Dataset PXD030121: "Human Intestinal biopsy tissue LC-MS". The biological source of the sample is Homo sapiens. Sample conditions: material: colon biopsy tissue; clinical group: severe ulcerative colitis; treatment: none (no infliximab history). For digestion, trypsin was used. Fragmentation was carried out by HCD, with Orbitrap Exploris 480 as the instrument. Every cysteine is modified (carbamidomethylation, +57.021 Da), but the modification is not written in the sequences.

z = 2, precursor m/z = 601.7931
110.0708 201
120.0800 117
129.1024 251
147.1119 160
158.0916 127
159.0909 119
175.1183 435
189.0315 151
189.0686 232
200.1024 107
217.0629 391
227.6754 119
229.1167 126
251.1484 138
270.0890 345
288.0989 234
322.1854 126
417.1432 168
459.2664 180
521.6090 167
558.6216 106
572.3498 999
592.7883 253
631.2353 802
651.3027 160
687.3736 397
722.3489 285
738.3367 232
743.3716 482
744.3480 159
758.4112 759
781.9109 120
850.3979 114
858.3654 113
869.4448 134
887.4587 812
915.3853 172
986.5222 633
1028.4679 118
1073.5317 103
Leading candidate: M(ox)S(-h2o)VEADINGLR, probability 0.90
Formula: C49H83N15O18S
Calculated monoisotopic mass: 1201.5761 Da
Precursor mass error: -3.7 ppm
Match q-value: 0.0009
Precursor neutral mass: 1201.572 Da
Stretches of unproven order: M1-S2
Assignments:
158.0916: y1-NH3
175.1183: y1
189.0686: a2
217.0629: b2
229.1167: int. VE
459.2664: y4
572.3498: y5
592.7883: precursor-H2O^2+
631.2353: b6
687.3736: y6
758.4112: y7
858.3654: b8
869.4448: y8-H2O
887.4587: y8
915.3853: b9
986.5222: y9
1028.4679: b10